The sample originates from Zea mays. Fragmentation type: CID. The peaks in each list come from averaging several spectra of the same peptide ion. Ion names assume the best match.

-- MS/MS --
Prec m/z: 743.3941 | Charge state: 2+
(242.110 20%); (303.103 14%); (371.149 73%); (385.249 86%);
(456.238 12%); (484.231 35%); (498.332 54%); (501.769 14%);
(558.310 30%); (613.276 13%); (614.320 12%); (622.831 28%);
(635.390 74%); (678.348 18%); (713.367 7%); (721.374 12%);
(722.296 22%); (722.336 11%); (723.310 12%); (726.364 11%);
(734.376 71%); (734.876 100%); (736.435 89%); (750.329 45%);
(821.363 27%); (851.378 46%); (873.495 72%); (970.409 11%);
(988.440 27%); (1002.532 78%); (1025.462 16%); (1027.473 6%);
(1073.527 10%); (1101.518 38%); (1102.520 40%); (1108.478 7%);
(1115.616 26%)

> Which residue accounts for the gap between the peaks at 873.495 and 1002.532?
Peak-to-peak difference 129.037; matches glutamate (E), residue mass 129.043.

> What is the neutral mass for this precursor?
It is 1484.774 Da, since (m/z − 1.00728) × 2 gives that value.

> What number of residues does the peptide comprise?
12 amino acid residues.

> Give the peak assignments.
385.249 y(3)+
498.332 y(4)+
635.390 y(5)+
736.435 y(6)+
873.495 y(7)+
1002.532 y(8)+
501.769 y(8)++
1115.616 y(9)+
558.310 y(9)++
622.831 y(10)++
242.110 b(2)+
371.149 b(3)+
484.231 b(4)+
613.276 b(5)+
750.329 b(6)+
851.378 b(7)+
988.440 b(8)+
1101.518 b(9)+
614.320 y(10)-NH3++
678.348 y(11)-NH3++
456.238 a(4)+
722.336 a(6)+
1073.527 a(9)+
734.376 prec-H2O++
734.876 prec-NH3++
1102.520 b(9)+ M+1

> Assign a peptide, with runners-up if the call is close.
(ac)-AQEIEHTHLPIR [99%]

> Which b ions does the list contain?
b2, b3, b4, b5, b6, b7, b8 and b9.